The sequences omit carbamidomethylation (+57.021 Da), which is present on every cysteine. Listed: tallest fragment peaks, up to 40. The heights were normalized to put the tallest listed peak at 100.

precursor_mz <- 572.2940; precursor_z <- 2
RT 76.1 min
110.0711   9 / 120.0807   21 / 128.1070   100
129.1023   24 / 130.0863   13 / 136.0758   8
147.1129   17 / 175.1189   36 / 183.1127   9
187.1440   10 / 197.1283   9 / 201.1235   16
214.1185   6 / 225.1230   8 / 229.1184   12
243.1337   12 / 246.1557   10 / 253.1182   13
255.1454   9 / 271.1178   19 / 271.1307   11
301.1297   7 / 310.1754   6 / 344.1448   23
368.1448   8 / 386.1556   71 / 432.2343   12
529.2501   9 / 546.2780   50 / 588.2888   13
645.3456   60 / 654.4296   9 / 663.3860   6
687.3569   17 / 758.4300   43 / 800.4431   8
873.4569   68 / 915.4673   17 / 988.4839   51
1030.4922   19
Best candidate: [+42.0106]-LDDLVNWAR
Est. probability: 99%
Elemental formula: C51H78N14O16
Error: +1.2 ppm
Bond coverage: 8 of 8
Species: Homo sapiens
Observed mass: 1142.573 Da
Order taken from the database: none
Interpreted peaks: 175.12 is y(1), 246.16 is y(2), 432.23 is y(3), 546.28 is y(4), 645.35 is y(5), 758.43 is y(6), 873.46 is y(7), 988.48 is y(8), 271.13 is b(2), 386.16 is b(3), 529.25 is y(4)-NH3, 253.12 is b(2)-H2O, 368.14 is b(3)-H2O, 128.11 is a(1), 243.13 is a(2), 201.12 is internal DL-CO, 214.12 is internal VN, 229.12 is internal DL, 301.13 is internal NW, 344.14 is internal DDL

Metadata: Source species: Homo sapiens. The sample: clinical group: histologically normal; time: adult; material: kidney; extract: SDS-PAGE gel protein fractionation; method: gel fractionation, LTQ Orbitrap Elite; fraction: 29. Digestion: trypsin. Fragment ions were generated by HCD.